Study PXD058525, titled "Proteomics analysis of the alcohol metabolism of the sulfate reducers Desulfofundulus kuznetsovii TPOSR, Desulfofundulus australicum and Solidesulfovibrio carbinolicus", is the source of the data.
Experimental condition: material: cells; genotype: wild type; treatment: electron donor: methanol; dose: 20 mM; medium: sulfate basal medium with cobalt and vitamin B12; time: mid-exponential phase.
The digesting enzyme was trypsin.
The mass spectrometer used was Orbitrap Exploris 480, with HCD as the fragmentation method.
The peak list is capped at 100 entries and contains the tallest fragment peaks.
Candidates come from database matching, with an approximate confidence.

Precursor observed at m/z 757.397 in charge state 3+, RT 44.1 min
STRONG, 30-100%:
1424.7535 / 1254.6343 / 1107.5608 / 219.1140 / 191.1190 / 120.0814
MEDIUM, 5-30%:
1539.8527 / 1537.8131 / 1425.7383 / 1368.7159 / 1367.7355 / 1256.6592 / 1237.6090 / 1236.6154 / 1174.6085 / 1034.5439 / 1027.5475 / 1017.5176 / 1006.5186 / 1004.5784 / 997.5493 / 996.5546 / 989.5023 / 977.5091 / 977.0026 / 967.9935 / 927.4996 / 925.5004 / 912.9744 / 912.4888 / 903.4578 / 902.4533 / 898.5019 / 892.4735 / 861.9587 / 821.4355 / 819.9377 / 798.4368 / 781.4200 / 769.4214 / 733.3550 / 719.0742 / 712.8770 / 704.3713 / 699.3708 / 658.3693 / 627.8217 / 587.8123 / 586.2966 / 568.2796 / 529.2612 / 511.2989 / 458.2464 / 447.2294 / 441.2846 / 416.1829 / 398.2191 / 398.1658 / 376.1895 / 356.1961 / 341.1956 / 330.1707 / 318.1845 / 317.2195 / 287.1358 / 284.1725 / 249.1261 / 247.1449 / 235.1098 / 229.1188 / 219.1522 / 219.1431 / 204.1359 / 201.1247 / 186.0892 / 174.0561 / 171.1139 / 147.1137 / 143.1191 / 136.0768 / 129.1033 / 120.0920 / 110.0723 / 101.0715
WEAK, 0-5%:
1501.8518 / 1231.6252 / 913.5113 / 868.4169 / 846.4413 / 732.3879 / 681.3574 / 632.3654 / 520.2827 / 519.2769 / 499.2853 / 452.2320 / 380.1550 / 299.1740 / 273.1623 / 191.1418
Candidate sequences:
#1 AFVETGQLGIFTNAYFLGGHK	99%
Calculated monoisotopic mass: 2269.1532 Da | Intensity explained: 75% | Cleavages seen: 18 of 20 | From protein: Periplasmic [NiFe] hydrogenase large subunit (C3Y92_13770, A0A4V0YR16) | Location: 169-189 | Order taken from the database: A1-F2, G6-Q7
Peak assignments: 101.0715 imm Q; 110.0723 imm H; 120.0814 imm F; 129.1033 y(1)-H2O+; 136.0768 imm Y; 143.1191 int. LG-CO; 147.1137 y(1)+; 171.1139 int. LG; 186.0892 int. GQ; 191.1190 a(2)+; 201.1247 int. VE-CO; 219.1140 b(2)+; 219.1522 int. FV-CO; 229.1188 int. VE; 235.1098 int. AY; 247.1449 int. FV; 249.1261 int. FT; 284.1725 y(2)+; 287.1358 int. TGQ; 299.1740 int. GQL; 318.1845 b(3)+; 330.1707 int. VET; 341.1956 y(3)+; 356.1961 int. GQLG; 376.1895 int. FVE; 398.2191 y(4)+; 416.1829 int. ETGQ; 447.2294 b(4)+; 511.2989 y(5)+; 627.8217 y(11)++; 658.3693 y(6)+; 704.3713 y(13)-NH3++; 712.8770 y(13)++; 733.3550 b(7)+; 769.4214 y(14)++; 821.4355 y(7)+; 846.4413 b(8)+; 861.9587 y(16)++; 892.4735 y(8)+; 903.4578 b(9)+; 912.4888 y(17)++; 967.9935 y(18)-H2O++; 977.0026 y(18)++; 977.5091 y(18)++ isotope; 989.5023 y(9)-NH3+; 1006.5186 y(9)+; 1017.5176 y(19)-H2O++; 1107.5608 y(10)+; 1236.6154 y(11)-H2O+; 1237.6090 y(11)-NH3+; 1254.6343 y(11)+; 1367.7355 y(12)+; 1424.7535 y(13)+; 1537.8131 y(14)+